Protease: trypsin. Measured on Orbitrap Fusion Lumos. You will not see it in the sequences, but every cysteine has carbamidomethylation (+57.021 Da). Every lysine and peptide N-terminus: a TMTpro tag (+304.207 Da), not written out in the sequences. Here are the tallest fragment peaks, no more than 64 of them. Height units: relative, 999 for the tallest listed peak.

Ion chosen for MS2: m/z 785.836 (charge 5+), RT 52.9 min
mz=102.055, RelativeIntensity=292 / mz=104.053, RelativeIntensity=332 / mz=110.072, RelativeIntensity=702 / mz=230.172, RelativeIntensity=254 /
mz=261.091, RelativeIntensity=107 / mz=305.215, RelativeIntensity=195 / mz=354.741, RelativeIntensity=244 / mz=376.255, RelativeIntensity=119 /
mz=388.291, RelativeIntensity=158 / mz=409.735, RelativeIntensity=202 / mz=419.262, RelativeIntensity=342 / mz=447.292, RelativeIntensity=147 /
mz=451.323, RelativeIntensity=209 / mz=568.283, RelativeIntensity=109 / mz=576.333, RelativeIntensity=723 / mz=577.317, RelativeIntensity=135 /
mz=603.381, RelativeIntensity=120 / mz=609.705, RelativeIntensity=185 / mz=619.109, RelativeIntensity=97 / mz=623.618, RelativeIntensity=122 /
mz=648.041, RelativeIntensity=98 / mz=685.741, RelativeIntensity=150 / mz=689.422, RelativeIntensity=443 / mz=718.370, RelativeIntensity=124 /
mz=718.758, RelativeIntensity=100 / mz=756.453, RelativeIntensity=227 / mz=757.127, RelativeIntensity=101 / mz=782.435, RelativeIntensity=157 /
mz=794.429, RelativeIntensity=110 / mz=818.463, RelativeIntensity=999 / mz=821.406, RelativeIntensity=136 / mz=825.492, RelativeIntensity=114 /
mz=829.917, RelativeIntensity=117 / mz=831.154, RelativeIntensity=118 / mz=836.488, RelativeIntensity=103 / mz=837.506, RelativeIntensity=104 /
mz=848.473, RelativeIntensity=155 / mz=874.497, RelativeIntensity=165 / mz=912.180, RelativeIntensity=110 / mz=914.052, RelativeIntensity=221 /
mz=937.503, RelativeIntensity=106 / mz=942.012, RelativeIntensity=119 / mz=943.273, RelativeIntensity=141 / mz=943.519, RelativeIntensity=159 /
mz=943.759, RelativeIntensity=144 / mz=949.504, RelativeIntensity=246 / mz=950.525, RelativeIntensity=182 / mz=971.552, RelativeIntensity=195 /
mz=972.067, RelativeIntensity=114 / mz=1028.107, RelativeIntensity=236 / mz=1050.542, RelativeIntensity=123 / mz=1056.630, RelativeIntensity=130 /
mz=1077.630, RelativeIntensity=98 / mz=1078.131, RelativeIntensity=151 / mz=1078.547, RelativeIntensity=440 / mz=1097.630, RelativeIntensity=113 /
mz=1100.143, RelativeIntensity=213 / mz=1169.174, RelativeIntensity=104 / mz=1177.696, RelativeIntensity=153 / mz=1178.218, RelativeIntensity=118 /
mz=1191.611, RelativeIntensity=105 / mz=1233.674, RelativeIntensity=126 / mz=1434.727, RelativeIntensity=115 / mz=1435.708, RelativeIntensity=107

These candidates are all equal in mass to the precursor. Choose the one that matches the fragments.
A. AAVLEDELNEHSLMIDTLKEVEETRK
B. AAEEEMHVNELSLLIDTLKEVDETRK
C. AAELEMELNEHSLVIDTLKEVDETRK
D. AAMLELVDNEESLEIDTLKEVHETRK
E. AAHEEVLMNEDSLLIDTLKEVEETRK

Option C. Matched fragment ions of the b and y series: 6 for A, 13 for B, 26 for C, 6 for D and 6 for E.

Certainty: very high
Peak assignments:
451.323  y1 +K
354.741  y3^2 +TR
837.506  y4 +E
419.262  y4^2
914.052  y10^2
609.705  y10^3
971.552  y11^2 +D
648.041  y11^3
1028.107  y12^2 +I
685.741  y12^3
1077.630  y13^2 +V
718.758  y13^3
756.453  y14^3 +L
1177.696  y15^2 +S
831.154  y16^3 +H
912.180  y18^3 +NE
376.255  b1 +A
447.292  b2 +A
576.333  b3 +E
689.422  b4 +L
818.463  b5 +E
949.504  b6 +M
1078.547  b7 +E
1191.611  b8 +L
1434.727  b10 +NE
829.917  b12^2 +HS
1169.174  y15-NH3^2
821.406  b12-NH3^2
782.435  precursor-NH3^5
261.091  internal EM
102.055  imm E
104.053  imm M
110.072  imm H
305.215  tag ion
1078.131  y13^2 isotope